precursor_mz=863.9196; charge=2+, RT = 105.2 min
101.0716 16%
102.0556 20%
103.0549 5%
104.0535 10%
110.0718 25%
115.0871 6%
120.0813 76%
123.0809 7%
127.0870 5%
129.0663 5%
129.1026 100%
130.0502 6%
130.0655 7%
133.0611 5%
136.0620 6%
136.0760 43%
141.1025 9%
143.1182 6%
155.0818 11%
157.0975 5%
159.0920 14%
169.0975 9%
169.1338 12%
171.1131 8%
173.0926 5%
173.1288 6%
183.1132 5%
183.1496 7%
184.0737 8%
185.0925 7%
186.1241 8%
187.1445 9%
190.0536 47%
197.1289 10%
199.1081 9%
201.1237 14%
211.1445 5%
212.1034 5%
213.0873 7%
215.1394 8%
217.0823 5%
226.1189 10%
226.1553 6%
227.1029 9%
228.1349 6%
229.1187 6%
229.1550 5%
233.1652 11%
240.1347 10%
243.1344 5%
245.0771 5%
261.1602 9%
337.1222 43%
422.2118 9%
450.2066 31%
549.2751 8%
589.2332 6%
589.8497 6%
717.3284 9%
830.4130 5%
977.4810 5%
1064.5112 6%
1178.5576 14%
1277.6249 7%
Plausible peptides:
1. (ac)-M(ox)FLVNSFLKGGGGGGGGGG - 99%
Modified residues: acetylation on the N-terminus and oxidation on M1 | Molecular formula: C75H115N21O24S | Monoisotopic mass: 1725.8145 Da | Matched intensity: 35% | Protein match: Calpain small subunit 1 (Capns1, O88456) | Position in protein: 1-19 | Taxon: Mus musculus
Assigned peaks: 104.0535 -> M immonium, 120.0813 -> F immonium, 133.0611 -> y2, 190.0536 -> b1, 337.1222 -> b2, 422.2118 -> a3, 450.2066 -> b3, 549.2751 -> b4, 589.2332 -> y10, 717.3284 -> y11, 830.4130 -> y12, 977.4810 -> y13, 1064.5112 -> y14, 1178.5576 -> y15, 1277.6249 -> y16

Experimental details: The sample was obtained from Mus musculus. Recorded for this sample: material: brain; strain: C57BL/KS; genotype: Lepr db/+; health: lean control; time: age 15 weeks. These peptides were analyzed without prior protease digestion. The fragments were produced by HCD.